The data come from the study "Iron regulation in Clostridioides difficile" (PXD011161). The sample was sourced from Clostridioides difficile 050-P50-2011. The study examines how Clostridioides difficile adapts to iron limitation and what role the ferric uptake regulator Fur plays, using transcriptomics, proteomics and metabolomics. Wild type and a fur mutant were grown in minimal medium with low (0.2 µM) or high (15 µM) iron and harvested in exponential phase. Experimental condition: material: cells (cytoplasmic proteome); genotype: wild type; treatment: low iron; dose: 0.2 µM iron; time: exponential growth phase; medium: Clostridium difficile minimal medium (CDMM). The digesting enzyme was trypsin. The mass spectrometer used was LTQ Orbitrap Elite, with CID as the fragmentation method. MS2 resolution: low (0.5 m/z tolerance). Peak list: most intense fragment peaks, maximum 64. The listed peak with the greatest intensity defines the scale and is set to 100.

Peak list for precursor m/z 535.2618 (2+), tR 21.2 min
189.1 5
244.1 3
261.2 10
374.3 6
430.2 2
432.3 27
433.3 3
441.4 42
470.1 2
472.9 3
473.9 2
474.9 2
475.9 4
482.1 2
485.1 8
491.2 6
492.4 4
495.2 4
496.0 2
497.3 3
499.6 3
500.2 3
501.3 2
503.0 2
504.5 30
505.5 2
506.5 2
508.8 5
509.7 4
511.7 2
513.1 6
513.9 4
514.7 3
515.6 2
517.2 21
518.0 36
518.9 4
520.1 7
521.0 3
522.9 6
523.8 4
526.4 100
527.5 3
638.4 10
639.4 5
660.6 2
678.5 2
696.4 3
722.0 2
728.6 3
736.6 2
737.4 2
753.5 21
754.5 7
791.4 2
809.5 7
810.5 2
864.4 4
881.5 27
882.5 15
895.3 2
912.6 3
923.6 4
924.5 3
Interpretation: TSQDTYINK
Reliability: confident
Competing matches: none
Modified residues: none
Calculated mass: 1068.5088 Da
Share of listed intensity explained: 57%
Protein match: Chromosome partition protein Smc (smc, A0AB74R098)
Residues: 934-942
Stretches of unproven order: T5-Y6, N8-K9
Peak assignments: 261.2 y2, 374.3 y3, 638.4 y5, 753.5 y6, 881.5 y7, 441.4 y7++, 485.1 y8++, 189.1 b2, 696.4 b6, 809.5 b7, 864.4 y7-NH3, 791.4 b7-H2O, 432.3 b4 or y7-H2O++, 526.4 precursor-H2O++, 639.4 y5 isotope, 754.5 y6 isotope, 810.5 b7 isotope, 882.5 y7 isotope